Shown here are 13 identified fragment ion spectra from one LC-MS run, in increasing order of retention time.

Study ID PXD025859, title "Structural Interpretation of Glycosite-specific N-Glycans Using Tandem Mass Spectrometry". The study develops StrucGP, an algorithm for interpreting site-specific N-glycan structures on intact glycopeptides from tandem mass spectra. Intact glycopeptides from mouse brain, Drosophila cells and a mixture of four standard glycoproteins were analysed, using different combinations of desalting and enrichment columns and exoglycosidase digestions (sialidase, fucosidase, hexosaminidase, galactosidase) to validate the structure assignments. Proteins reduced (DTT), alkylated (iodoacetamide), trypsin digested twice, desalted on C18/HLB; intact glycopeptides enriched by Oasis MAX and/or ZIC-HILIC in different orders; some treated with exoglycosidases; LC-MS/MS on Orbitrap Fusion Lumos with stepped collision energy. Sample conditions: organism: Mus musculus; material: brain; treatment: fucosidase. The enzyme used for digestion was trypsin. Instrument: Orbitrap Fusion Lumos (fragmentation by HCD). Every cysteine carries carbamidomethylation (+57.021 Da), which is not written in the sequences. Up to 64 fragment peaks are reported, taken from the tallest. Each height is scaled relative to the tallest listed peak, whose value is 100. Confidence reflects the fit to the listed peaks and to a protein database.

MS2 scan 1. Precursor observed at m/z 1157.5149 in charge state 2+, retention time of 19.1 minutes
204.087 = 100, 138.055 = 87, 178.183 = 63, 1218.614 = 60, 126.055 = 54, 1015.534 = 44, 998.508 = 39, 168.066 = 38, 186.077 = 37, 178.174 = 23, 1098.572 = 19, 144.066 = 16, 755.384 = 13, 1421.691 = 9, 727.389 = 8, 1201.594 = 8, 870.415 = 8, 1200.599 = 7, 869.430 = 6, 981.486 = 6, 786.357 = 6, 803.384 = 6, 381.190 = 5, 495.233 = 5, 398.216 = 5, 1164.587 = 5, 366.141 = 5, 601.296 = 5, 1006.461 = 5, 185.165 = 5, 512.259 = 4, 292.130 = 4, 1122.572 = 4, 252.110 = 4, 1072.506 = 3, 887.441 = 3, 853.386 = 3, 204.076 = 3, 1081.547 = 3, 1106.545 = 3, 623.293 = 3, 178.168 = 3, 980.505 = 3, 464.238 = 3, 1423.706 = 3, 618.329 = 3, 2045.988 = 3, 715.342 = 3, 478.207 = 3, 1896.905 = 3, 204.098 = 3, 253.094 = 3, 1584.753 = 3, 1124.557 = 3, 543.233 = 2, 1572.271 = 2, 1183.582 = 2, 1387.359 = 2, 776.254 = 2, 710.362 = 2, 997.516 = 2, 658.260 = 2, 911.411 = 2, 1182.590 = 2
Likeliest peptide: VIYQNHN(HexNAc4Hex3)K 90%
Modifications: an N-glycan of composition HexNAc4Hex3 on N7 | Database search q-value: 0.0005
Interpreted peaks:
398.216,y3 +HNK
512.259,y4 +N
803.384,y6 +YQ
618.329,b5
755.384,b6 +H
869.430,b7 +N
381.190,y3-NH3
495.233,y4-NH3
623.293,y5-NH3
786.357,y6-NH3
601.296,b5-NH3
185.165,a2
727.389,a6
138.055,HexNAc fragment oxonium
144.066,HexNAc fragment oxonium
168.066,HexNAc-2H2O oxonium
186.077,HexNAc-H2O oxonium
204.087,HexNAc oxonium
366.141,HexHexNAc oxonium
1015.534,Y0
1218.614,Y1
1421.691,Y2
252.110,internal NH
292.130,internal YQ
543.233,internal YQNH

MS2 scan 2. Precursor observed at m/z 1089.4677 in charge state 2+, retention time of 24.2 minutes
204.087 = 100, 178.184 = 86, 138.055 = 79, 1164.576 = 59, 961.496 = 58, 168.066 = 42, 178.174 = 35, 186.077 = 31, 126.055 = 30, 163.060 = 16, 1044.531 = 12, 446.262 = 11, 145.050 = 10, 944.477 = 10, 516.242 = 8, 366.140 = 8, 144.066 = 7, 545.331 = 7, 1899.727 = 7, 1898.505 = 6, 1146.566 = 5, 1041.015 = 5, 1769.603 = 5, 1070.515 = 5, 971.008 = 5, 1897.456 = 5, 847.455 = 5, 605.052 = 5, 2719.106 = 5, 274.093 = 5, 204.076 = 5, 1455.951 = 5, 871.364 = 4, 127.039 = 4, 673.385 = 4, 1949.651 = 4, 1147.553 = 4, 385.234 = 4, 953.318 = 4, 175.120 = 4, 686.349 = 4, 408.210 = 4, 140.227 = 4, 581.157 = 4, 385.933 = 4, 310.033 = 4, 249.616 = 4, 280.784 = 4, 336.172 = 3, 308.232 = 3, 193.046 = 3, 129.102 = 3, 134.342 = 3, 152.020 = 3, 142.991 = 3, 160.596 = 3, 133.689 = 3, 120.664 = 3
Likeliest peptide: N(HexNAc2Hex5)SSQVLGEK 90%
Modifications: an N-glycan of composition HexNAc2Hex5 on N1 | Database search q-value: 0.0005
Interpreted peaks:
446.262,y4
545.331,y5 +V
673.385,y6 +Q
847.455,y8 +SS
516.242,b5
686.349,b7 +LG
129.102,y1-H2O
138.055,HexNAc fragment oxonium
144.066,HexNAc fragment oxonium
168.066,HexNAc-2H2O oxonium
186.077,HexNAc-H2O oxonium
204.087,HexNAc oxonium
366.140,HexHexNAc oxonium
961.496,Y0
1164.576,Y1

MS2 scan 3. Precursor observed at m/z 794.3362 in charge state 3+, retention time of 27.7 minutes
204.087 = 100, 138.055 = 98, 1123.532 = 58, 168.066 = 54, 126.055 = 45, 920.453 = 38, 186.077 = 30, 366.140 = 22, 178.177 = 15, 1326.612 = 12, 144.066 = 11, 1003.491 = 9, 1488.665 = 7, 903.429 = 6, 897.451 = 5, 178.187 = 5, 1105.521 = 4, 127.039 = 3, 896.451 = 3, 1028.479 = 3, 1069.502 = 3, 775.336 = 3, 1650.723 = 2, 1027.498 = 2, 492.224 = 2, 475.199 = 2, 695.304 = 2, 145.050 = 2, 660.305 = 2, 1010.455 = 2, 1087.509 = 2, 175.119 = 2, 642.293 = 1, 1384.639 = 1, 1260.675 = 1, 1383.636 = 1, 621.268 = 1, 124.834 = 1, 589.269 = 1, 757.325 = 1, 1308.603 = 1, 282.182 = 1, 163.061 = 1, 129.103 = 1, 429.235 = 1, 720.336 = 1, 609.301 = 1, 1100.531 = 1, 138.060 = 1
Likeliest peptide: LSVECAN(HexNAc4Hex4)K 90%
Modifications: an N-glycan of composition HexNAc4Hex4 on N7 | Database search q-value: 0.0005
Interpreted peaks:
492.224,y4
621.268,y5 +E
720.336,y6 +V
429.235,b4
589.269,b5 +C
660.305,b6 +A
129.103,y1-H2O
475.199,y4-NH3
282.182,b3-H2O
642.293,b6-H2O
757.325,b7-NH3
138.055,HexNAc fragment oxonium
144.066,HexNAc fragment oxonium
168.066,HexNAc-2H2O oxonium
186.077,HexNAc-H2O oxonium
204.087,HexNAc oxonium
366.140,HexHexNAc oxonium
920.453,Y0
1123.532,Y1
1326.612,Y2
1488.665,Y3
1650.723,Y4

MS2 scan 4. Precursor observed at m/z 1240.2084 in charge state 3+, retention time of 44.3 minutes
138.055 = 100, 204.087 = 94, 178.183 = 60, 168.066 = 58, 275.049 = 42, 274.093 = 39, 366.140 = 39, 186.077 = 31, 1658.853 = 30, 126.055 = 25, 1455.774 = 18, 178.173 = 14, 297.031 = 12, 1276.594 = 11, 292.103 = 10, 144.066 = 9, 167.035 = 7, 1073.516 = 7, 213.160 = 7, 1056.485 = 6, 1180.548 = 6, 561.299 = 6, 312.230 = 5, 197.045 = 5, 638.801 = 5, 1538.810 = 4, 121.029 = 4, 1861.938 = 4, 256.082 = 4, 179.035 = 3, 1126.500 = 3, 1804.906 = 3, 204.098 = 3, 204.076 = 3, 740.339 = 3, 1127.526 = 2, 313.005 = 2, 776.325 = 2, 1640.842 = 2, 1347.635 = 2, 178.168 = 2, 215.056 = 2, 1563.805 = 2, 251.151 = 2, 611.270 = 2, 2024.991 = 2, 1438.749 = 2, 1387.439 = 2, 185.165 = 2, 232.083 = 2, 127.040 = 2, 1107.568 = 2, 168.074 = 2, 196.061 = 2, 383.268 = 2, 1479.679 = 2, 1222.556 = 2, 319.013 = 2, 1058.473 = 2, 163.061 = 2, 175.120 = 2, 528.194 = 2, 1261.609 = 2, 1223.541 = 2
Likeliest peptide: VLVAPPSEEANTTK carrying about 2263 Da of N-glycan of unsettled composition 90%
Interpreted peaks:
1073.516,y10
213.160,b2 +VL
312.230,b3 +V
383.268,b4 +A
1107.568,b11
1056.485,y10-NH3
1127.526,y11-NH3
185.165,a2
138.055,HexNAc fragment oxonium
144.066,HexNAc fragment oxonium
168.066,HexNAc-2H2O oxonium
186.077,HexNAc-H2O oxonium
204.087,HexNAc oxonium
274.093,NeuAc-H2O oxonium
292.103,NeuAc oxonium
366.140,HexHexNAc oxonium
528.194,Hex2HexNAc oxonium
1455.774,Y0
1658.853,Y1
1804.906,Y1+Fuc
1861.938,Y2
611.270,internal PPSEEA

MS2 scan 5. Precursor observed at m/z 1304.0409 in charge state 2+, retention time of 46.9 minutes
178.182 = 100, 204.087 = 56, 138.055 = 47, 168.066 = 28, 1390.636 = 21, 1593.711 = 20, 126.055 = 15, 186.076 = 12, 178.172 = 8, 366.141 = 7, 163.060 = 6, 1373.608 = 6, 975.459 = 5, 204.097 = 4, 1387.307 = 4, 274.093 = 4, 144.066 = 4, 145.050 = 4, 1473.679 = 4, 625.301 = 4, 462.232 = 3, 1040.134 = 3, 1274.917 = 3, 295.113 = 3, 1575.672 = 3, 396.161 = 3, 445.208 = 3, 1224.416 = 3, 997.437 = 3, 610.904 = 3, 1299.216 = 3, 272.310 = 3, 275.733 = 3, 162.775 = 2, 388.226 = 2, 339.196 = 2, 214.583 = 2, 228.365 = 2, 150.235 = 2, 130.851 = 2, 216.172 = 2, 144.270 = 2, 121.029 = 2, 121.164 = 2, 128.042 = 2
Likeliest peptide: MYTLEQYNNSK carrying about 1216 Da of N-glycan of unsettled composition 90%
Interpreted peaks:
462.232,y4
625.301,y5 +Y
295.113,b2 +MY
396.161,b3 +T
445.208,y4-NH3
138.055,HexNAc fragment oxonium
144.066,HexNAc fragment oxonium
168.066,HexNAc-2H2O oxonium
186.076,HexNAc-H2O oxonium
204.087,HexNAc oxonium
366.141,HexHexNAc oxonium
1390.636,Y0
1593.711,Y1

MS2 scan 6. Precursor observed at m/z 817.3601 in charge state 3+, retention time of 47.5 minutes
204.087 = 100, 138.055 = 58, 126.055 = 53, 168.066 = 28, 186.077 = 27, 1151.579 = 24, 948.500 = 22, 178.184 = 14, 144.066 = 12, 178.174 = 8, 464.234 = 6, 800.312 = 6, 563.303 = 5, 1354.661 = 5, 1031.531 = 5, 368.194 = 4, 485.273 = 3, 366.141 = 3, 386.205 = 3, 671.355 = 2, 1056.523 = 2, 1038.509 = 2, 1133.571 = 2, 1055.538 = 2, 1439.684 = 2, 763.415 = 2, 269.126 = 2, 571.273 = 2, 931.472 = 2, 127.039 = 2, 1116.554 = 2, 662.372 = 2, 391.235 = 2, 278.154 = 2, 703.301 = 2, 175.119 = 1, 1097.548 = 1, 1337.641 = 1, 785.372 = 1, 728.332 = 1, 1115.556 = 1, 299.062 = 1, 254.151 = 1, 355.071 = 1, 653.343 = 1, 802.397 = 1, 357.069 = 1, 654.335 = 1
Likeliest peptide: N(HexNAc5Hex3)ATVVWMK 90%
Modifications: an N-glycan of composition HexNAc5Hex3 on N1 | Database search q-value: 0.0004
Interpreted peaks:
278.154,y2 +MK
464.234,y3 +W
563.303,y4 +V
662.372,y5 +V
763.415,y6 +T
386.205,b4
485.273,b5 +V
671.355,b6 +W
802.397,b7 +M
269.126,b3-H2O
368.194,b4-H2O
653.343,b6-H2O
785.372,b7-NH3
138.055,HexNAc fragment oxonium
144.066,HexNAc fragment oxonium
168.066,HexNAc-2H2O oxonium
186.077,HexNAc-H2O oxonium
204.087,HexNAc oxonium
366.141,HexHexNAc oxonium
948.500,Y0
1151.579,Y1
1354.661,Y2

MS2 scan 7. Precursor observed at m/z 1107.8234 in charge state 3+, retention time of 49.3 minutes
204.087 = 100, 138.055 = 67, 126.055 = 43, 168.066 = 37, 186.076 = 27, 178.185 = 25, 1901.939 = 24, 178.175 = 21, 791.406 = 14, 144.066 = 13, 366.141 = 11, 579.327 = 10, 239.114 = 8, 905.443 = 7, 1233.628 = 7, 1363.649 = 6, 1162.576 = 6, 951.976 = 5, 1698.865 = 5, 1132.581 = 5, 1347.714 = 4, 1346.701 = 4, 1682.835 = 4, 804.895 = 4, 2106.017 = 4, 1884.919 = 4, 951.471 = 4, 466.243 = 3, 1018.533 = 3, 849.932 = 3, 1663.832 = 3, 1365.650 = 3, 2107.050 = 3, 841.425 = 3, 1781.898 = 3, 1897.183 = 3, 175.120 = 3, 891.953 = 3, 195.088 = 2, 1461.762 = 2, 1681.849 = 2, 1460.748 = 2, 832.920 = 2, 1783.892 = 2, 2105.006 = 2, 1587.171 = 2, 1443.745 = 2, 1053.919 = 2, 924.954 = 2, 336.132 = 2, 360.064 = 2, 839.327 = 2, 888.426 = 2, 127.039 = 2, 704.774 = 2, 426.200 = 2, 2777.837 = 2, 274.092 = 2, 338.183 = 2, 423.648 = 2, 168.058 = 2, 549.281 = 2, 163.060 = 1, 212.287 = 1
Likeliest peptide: THN(HexNAc4Hex5)LTNLNPDLQYR 90%
Modifications: an N-glycan of composition HexNAc4Hex5 on N3 | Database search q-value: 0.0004
Interpreted peaks:
175.120,y1 +R
338.183,y2 +Y
579.327,y4 +LQ
791.406,y6 +PD
905.443,y7 +N
1018.533,y8 +L
1132.581,y9 +N
1346.701,y11 +LT
1460.748,y12 +N
239.114,b2 +TH
466.243,b4 +NL
1233.628,b11
888.426,y7-NH3
1443.745,y12-NH3
336.132,b3-NH3
549.281,b5-H2O
138.055,HexNAc fragment oxonium
144.066,HexNAc fragment oxonium
168.066,HexNAc-2H2O oxonium
186.076,HexNAc-H2O oxonium
204.087,HexNAc oxonium
366.141,HexHexNAc oxonium
849.932,Y0++
951.471,Y1++
1698.865,Y0
1901.939,Y1
2105.006,Y2
951.976,Y1++ isotope
1347.714,y11 isotope
1461.762,y12 isotope
2106.017,Y2 isotope

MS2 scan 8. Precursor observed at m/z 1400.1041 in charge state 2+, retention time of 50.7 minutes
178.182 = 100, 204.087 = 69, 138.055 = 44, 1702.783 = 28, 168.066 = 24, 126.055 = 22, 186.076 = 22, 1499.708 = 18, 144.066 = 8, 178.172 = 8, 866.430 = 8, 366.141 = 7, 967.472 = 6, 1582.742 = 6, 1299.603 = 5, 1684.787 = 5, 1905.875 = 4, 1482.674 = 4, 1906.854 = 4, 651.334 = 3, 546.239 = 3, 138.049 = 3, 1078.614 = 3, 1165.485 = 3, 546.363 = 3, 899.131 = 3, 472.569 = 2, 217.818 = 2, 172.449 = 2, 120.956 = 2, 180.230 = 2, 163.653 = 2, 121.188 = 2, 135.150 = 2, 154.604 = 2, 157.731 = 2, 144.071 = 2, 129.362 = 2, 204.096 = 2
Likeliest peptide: SISN(HexNAc4Hex3)MTSQEFVEK as its M+1 isotope 90%
Modifications: an N-glycan of composition HexNAc4Hex3 on N4 | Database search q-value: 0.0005
Interpreted peaks:
651.334,y5
866.430,y7 +SQ
967.472,y8 +T
1299.603,y11 +SNM
138.055,HexNAc fragment oxonium
144.066,HexNAc fragment oxonium
168.066,HexNAc-2H2O oxonium
186.076,HexNAc-H2O oxonium
204.087,HexNAc oxonium
366.141,HexHexNAc oxonium
1499.708,Y0
1702.783,Y1
1905.875,Y2

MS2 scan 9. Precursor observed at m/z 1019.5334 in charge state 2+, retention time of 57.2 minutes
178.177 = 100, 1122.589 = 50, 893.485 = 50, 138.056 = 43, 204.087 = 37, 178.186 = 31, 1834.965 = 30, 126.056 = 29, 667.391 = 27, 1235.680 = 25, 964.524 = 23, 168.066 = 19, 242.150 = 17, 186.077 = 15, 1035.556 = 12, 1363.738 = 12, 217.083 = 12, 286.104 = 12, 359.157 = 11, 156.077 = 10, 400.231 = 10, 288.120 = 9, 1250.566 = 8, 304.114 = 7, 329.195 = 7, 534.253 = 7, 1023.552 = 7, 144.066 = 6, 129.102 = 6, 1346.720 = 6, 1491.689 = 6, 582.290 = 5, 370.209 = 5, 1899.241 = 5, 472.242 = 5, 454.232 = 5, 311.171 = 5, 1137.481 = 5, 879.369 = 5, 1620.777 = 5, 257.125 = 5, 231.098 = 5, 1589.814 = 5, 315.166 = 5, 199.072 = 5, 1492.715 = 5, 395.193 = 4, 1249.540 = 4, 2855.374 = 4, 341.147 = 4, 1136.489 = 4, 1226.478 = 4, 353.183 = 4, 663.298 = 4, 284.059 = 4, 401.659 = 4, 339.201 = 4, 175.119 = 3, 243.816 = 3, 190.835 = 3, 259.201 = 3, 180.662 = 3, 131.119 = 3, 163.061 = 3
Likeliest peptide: TEGALQISAAPEPAVAPGR with O-linked sugar of composition HexNAc1 (+203.079 Da) (unlocalised) 90%
Interpreted peaks:
175.119,y1 +R
329.195,y3 +PG
400.231,y4 +A
667.391,y7 +PAV
893.485,y9 +PE
964.524,y10 +A
1035.556,y11 +A
1122.589,y12 +S
1235.680,y13 +I
1363.738,y14 +Q
231.098,b2 +TE
288.120,b3 +G
359.157,b4 +A
472.242,b5 +L
1346.720,y14-NH3
341.147,b4-H2O
454.232,b5-H2O
582.290,b6-H2O
138.056,HexNAc fragment oxonium
144.066,HexNAc fragment oxonium
168.066,HexNAc-2H2O oxonium
186.077,HexNAc-H2O oxonium
204.087,HexNAc oxonium
1834.965,Y0
242.150,internal LQ
370.209,internal GALQ
395.193,internal APEP

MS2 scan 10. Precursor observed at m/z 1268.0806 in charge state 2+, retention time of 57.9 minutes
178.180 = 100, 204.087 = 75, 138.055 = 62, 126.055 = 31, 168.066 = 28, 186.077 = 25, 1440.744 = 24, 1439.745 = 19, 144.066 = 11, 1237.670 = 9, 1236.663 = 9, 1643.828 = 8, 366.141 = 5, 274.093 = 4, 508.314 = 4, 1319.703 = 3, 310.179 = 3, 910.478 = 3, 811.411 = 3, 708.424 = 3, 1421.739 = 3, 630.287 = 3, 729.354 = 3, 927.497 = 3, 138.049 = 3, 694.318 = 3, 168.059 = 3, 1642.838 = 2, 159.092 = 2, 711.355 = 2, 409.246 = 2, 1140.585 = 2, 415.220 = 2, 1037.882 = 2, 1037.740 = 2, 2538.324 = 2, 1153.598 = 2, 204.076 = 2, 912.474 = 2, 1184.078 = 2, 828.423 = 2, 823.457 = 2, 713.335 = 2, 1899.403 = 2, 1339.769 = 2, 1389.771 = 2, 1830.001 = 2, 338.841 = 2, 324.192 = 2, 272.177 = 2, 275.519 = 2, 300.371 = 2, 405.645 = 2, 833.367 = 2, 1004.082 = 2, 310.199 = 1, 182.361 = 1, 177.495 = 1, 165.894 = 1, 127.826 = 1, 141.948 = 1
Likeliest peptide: WIN(HexNAc4Hex3)DTVVVYK 90%
Modifications: an N-glycan of composition HexNAc4Hex3 on N3 | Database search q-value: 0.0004
Interpreted peaks:
310.179,y2 +YK
409.246,y3 +V
508.314,y4 +V
708.424,y6 +TV
823.457,y7 +D
630.287,b5
729.354,b6 +V
828.423,b7 +V
927.497,b8 +V
711.355,b6-H2O
811.411,b7-NH3
910.478,b8-NH3
272.177,a2
138.055,HexNAc fragment oxonium
144.066,HexNAc fragment oxonium
168.066,HexNAc-2H2O oxonium
186.077,HexNAc-H2O oxonium
204.087,HexNAc oxonium
366.141,HexHexNAc oxonium
1236.663,Y0
1439.745,Y1
1642.838,Y2
415.220,internal DTVV
159.092,immonium W
1237.670,Y0 isotope
1440.744,Y1 isotope

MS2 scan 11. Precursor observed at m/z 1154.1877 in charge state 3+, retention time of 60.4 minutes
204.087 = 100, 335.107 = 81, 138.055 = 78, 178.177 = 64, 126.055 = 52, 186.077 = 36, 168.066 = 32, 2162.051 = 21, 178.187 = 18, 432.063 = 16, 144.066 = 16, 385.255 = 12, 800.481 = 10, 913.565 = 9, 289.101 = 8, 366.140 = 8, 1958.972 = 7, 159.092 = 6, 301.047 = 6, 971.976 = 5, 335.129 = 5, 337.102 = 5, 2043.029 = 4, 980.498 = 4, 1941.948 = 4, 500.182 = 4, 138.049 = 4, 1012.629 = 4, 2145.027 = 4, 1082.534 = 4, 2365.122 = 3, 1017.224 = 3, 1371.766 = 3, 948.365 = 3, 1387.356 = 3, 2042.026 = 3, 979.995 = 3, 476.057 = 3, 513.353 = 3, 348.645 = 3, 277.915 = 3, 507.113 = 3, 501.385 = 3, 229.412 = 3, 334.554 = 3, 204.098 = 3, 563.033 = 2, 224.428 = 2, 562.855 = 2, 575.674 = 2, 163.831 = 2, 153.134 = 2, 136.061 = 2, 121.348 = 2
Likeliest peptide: GEGN(HexNAc5Hex3)ETNNMVITWKPLR 90%
Modifications: an N-glycan of composition HexNAc5Hex3 on N4 | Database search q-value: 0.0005
Interpreted peaks:
385.255,y3 +PLR
513.353,y4 +K
800.481,y6 +TW
913.565,y7 +I
1012.629,y8 +V
1371.766,y11 +NNM
138.055,HexNAc fragment oxonium
144.066,HexNAc fragment oxonium
168.066,HexNAc-2H2O oxonium
186.077,HexNAc-H2O oxonium
204.087,HexNAc oxonium
366.140,HexHexNAc oxonium
979.995,Y0++
1958.972,Y0
2162.051,Y1
2365.122,Y2
159.092,immonium W
980.498,Y0++ isotope

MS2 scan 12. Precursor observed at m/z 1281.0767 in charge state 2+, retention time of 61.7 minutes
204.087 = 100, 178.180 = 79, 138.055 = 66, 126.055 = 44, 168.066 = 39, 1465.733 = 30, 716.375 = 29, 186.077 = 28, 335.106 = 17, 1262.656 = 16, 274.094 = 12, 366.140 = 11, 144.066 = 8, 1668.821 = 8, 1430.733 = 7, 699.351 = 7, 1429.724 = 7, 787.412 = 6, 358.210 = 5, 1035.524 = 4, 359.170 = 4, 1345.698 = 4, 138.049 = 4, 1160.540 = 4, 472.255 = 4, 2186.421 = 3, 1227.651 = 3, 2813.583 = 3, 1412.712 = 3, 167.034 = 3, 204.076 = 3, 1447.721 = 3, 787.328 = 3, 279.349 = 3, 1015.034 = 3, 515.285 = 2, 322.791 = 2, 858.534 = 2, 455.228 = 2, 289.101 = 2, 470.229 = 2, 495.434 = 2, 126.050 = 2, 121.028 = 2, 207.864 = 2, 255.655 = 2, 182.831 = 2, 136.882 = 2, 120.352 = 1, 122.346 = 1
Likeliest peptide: IN(HexNAc4Hex3)FTAPFNPNK 90%
Modifications: an N-glycan of composition HexNAc4Hex3 on N2 | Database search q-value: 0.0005
Interpreted peaks:
358.210,y3 +PNK
472.255,y4 +N
716.375,y6 +PF
787.412,y7 +A
1035.524,y9 +FT
455.228,y4-NH3
699.351,y6-NH3
138.055,HexNAc fragment oxonium
144.066,HexNAc fragment oxonium
168.066,HexNAc-2H2O oxonium
186.077,HexNAc-H2O oxonium
204.087,HexNAc oxonium
366.140,HexHexNAc oxonium
1262.656,Y0
1465.733,Y1
1668.821,Y2
359.170,internal PFN

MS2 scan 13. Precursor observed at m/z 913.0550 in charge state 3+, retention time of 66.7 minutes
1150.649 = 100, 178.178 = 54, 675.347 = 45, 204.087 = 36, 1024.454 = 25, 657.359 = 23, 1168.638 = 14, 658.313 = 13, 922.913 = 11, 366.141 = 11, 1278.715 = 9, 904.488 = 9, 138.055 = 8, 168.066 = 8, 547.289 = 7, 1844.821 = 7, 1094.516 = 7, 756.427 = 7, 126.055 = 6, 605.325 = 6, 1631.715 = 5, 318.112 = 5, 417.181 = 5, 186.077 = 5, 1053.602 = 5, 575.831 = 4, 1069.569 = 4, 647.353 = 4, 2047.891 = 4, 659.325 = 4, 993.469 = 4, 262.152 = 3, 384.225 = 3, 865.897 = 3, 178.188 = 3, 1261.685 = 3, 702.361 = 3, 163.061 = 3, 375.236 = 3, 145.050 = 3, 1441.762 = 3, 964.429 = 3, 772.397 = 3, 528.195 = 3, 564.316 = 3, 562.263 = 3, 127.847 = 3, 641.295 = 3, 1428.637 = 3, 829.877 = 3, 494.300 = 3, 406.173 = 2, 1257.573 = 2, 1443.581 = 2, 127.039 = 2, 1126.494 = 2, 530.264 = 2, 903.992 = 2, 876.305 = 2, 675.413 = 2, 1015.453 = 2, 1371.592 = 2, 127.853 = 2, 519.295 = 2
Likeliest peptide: DAMVGN(HexNAc2Hex3)YTCEVTELSR 90%
Modifications: an N-glycan of composition HexNAc2Hex3 on N6 | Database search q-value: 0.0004
Interpreted peaks:
262.152,y2 +SR
375.236,y3 +L
605.325,y5 +TE
993.469,y8 +CEV
1094.516,y9 +T
1257.573,y10 +Y
1428.637,y12 +GN
829.877,y14++ +MV
318.112,b3 +DAM
417.181,b4 +V
138.055,HexNAc fragment oxonium
168.066,HexNAc-2H2O oxonium
186.077,HexNAc-H2O oxonium
204.087,HexNAc oxonium
366.141,HexHexNAc oxonium
528.195,Hex2HexNAc oxonium
922.913,Y0++
1024.454,Y1++
1844.821,Y0
2047.891,Y1